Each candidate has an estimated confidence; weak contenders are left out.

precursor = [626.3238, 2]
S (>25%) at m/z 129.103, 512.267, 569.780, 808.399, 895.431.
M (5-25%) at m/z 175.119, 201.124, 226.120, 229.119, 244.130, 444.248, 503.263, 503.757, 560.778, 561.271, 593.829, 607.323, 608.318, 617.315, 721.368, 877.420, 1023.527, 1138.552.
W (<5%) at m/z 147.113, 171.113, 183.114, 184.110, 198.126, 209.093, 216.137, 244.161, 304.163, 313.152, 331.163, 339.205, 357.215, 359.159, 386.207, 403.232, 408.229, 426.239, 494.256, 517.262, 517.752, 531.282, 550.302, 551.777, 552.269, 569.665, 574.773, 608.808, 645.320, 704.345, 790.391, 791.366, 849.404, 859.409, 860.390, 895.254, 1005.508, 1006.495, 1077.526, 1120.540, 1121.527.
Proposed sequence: IDKSSNGFVER, 99%
Modified residues: none | Chemical formula: C53H86N16O19 | Theoretical neutral mass: 1250.6255 Da | Intensity explained: 80% | Bonds covered: 10 of 10
Interpreted peaks:
175.119: y(1)+
198.126: int. KS-H2O
201.124: a(2)+
216.137: int. KS
229.119: b(2)+
244.130: int. DK
304.163: y(2)+
313.152: int. DKS-H2O
331.163: int. DKS
339.205: b(3)-H2O+
357.215: b(3)+
386.207: y(3)-NH3+
403.232: y(3)+
426.239: b(4)-H2O+
444.248: b(4)+
503.263: y(9)-H2O++
503.757: y(9)-NH3++
512.267: y(9)++
531.282: b(5)+
550.302: y(4)+
560.778: y(10)-H2O++
561.271: y(10)-NH3++
569.780: y(10)++
607.323: y(5)+
617.315: precursor-H2O++
645.320: b(6)+
704.345: y(6)-NH3+
721.368: y(6)+
790.391: y(7)-H2O+
791.366: y(7)-NH3+
808.399: y(7)+
877.420: y(8)-H2O+
895.431: y(8)+
1005.508: y(9)-H2O+
1006.495: y(9)-NH3+
1023.527: y(9)+
1077.526: b(10)+
1120.540: y(10)-H2O+
1121.527: y(10)-NH3+
1138.552: y(10)+

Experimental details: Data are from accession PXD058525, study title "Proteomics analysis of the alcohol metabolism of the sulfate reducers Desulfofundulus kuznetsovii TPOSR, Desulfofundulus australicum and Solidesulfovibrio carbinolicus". The sample: material: cells; genotype: wild type; treatment: electron donor: methanol; dose: 20 mM; medium: sulfate basal medium with cobalt and vitamin B12; time: mid-exponential phase. Protease for the digest: trypsin. MS instrument: Orbitrap Exploris 480 | fragmentation: HCD.